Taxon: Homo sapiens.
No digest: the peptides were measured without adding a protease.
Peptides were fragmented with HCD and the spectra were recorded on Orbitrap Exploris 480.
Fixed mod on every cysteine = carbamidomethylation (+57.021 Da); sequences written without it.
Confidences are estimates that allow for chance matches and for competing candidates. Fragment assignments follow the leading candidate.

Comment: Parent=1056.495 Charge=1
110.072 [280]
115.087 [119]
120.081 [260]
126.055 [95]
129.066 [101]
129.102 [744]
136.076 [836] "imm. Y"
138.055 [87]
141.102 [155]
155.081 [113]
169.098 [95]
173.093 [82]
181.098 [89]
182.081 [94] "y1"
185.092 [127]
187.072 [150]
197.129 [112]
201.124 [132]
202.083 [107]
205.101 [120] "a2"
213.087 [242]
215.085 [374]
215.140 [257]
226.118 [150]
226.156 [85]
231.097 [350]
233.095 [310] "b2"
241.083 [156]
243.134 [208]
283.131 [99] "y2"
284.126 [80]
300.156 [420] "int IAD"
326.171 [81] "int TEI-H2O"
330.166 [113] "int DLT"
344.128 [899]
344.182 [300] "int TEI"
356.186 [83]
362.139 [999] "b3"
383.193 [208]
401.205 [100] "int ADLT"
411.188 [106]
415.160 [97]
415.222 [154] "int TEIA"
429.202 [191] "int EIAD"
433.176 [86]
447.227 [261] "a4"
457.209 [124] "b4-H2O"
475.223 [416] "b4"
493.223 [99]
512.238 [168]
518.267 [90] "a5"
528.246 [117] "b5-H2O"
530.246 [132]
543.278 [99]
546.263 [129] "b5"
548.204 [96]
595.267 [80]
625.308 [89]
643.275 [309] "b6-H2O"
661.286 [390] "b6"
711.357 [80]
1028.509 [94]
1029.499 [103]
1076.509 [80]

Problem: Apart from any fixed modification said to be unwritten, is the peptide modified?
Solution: Modifications to report: none.

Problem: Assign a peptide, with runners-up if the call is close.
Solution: MTEIADLTY
Chance of being right: 0.99

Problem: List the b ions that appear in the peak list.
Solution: b2, b3, b4, b5 and b6.

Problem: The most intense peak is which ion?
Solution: That peak, m/z 362.139, is b3: the first 3 residues (MTE), charge 1+.